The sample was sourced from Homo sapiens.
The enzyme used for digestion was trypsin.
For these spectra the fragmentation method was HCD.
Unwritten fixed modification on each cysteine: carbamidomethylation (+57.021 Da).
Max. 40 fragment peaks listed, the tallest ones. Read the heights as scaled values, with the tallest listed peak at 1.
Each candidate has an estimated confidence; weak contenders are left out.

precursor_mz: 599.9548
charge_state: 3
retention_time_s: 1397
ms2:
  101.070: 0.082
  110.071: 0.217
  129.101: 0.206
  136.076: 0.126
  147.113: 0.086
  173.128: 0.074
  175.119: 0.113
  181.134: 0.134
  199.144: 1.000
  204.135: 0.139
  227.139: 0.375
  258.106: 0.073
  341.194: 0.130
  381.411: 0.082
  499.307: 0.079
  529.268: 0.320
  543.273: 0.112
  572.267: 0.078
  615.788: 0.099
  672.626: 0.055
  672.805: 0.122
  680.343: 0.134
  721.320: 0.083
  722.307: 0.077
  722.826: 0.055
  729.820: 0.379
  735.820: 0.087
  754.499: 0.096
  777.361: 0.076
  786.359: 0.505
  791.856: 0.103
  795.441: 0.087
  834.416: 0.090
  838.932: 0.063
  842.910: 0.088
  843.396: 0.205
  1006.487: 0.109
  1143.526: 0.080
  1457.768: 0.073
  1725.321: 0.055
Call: (ac)-ALLNNSHYYHMAHGK
Chance of being right: 0.99
Modified residues: acetylation on the N-terminus
Formula: C80H116N24O22S
Calculated mass: 1796.8417 Da
Mass error: +0.5 ppm
Share of listed intensity explained: 69%
Bonds covered: 12 of 14
From protein: Dihydrolipoyl dehydrogenase, mitochondrial (DLD, P09622)
Location: 90-104
Species: Homo sapiens
Neutral mass: 1796.843 Da
Order not fixed by the main ion series: H7-Y8, M11-A12
Peak identities:
a2	199.144
y13^2+	786.359
y12^2+	729.820
b2	227.139
H immonium	110.071
y1-H2O	129.101
y7	843.396
y2	204.135
y6	680.343
y3	341.194
Y immonium	136.076
y11^2+	672.805
y5	543.273
y10^2+	615.788
y14^2+	842.910
y1	147.113
y12-NH3^2+	721.320
y9	1143.526
y9^2+	572.267
y13-H2O^2+	777.361